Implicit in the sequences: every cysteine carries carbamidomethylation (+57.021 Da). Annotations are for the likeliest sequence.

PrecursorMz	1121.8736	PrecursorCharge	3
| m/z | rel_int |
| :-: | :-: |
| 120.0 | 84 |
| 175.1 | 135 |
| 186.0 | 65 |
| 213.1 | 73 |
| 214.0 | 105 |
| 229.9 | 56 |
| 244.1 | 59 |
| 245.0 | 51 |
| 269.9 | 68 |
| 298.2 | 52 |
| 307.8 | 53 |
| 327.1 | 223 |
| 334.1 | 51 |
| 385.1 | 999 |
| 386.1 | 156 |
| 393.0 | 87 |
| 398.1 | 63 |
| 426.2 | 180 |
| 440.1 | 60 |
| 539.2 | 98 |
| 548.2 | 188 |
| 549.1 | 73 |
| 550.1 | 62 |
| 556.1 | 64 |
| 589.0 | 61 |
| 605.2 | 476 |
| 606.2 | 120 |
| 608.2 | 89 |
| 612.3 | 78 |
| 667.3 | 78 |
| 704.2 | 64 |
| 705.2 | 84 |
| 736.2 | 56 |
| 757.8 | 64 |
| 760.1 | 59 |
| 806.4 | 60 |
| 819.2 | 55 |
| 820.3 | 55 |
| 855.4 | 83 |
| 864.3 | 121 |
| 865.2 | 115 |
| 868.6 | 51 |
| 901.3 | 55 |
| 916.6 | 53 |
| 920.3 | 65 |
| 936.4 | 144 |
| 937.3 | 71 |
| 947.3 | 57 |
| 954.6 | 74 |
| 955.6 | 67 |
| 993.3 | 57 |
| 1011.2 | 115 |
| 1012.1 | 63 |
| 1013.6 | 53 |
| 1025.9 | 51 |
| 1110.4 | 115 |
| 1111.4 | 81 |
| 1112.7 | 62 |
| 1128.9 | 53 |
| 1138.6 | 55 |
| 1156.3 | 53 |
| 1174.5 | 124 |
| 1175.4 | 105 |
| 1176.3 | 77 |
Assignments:
175.1  y1 +R
385.1  y3 +PL
548.2  y4 +Y
605.2  y5 +G
704.2  y6 +V
864.3  y7 +C
1174.5  y9 +YM[Oxidation]
213.1  b2 +VL
327.1  b3 +N
426.2  b4 +V
539.2  b5 +L
667.3  b6 +Q
855.4  b8 +ST
936.4  b9-H2O
1138.6  b11-H2O
398.1  a4
120.0  imm F
386.1  y3 13C
549.1  y4 13C
606.2  y5 13C
937.3  b9-H2O 13C
1175.4  y9 13C
Call: VLNVLQSTVMAFDTVNEDNVYM[Oxidation]CVGYPLR - near certain, 99%
PTMs: oxidation on M22
Theoretical neutral mass: 3362.5985 Da
Mass error: +0.1 ppm
Bonds covered: 13 of 28
Neutral mass: 3362.599 Da
Order taken from the database: V1-L2, S7-T8, V9-V20, Y21-M22, P27-L28

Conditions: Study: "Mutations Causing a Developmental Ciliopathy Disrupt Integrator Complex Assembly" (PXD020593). Species listed for the study: Drosophila melanogaster and Homo sapiens. Peptides were produced with trypsin as the protease. Analysis was carried out on Orbitrap Fusion. The fragment scans are low resolution (about ±0.5 m/z).